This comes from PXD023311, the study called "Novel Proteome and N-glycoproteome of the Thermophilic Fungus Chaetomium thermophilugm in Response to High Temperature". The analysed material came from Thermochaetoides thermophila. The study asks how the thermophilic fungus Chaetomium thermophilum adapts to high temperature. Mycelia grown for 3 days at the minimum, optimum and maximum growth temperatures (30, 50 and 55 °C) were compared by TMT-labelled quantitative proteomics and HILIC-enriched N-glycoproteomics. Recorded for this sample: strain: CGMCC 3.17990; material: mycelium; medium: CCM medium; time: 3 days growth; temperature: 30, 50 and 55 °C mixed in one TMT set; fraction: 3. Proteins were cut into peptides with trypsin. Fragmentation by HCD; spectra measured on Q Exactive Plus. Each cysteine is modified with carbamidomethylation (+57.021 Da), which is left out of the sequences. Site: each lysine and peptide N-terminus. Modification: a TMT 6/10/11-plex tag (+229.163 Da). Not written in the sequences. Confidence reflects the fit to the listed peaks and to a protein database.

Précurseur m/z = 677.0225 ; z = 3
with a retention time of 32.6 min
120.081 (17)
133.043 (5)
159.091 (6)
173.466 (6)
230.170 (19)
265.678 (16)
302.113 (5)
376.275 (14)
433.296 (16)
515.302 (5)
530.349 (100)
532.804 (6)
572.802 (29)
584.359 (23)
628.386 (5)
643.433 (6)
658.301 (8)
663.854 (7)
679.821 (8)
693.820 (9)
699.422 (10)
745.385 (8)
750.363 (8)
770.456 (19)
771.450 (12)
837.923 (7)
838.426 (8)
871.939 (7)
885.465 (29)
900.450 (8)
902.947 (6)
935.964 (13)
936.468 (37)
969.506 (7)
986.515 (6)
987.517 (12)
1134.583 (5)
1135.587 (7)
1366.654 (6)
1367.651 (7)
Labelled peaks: none made
Possible peptides: not identified